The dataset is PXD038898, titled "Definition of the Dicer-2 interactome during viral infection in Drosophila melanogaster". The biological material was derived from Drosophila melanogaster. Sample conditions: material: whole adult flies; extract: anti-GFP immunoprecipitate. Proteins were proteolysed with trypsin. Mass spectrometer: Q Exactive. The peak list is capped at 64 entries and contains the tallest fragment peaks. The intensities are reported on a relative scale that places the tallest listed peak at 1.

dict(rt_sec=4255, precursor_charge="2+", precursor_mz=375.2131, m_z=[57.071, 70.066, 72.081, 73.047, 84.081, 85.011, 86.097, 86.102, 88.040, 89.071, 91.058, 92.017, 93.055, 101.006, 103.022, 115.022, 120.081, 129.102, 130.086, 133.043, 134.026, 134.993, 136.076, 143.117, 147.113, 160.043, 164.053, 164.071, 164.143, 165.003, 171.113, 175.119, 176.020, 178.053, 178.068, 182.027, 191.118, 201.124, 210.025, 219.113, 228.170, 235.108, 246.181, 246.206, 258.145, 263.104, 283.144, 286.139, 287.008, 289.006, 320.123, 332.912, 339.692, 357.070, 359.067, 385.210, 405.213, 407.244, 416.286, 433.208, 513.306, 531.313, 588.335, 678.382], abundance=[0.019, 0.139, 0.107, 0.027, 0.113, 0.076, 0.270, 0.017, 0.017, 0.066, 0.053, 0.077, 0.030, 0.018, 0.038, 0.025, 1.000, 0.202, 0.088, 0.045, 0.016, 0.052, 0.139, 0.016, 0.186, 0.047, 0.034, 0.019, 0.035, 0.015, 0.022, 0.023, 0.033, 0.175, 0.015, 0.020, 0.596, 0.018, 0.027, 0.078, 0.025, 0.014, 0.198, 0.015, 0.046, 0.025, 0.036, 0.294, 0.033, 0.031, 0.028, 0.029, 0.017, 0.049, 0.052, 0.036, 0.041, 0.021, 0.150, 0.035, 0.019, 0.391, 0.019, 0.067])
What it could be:
  AFDGLVK - confident
Mods: none
Formula: C35H56N8O10
Monoisotopic mass: 748.4119 Da
Precursor error: -0.4 ppm
Protein: Histone RNA hairpin-binding protein (Slbp, Q9VAN6)
Location: 241-247
Taxon: Drosophila melanogaster
Neutral mass: 748.412 Da
Order taken from the database: G4-L5
Fragment assignments: 72.081 immonium V; 84.081 immonium K-17; 86.097 immonium L/I; 88.040 immonium D; 120.081 immonium F; 129.102 y1-18; 130.086 y1-17; 143.117 internal GL-28; 147.113 y1; 171.113 internal GL; 191.118 a2; 219.113 b2; 228.170 y2-18; 235.108 internal FD-28; 246.181 y2; 263.104 internal FD; 286.139 internal DGL; 320.123 internal FDG; 339.692 y6^2+; 385.210 internal DGLV; 416.286 y4; 433.208 internal FDGL; 513.306 y5-18; 531.313 y5; 678.382 y6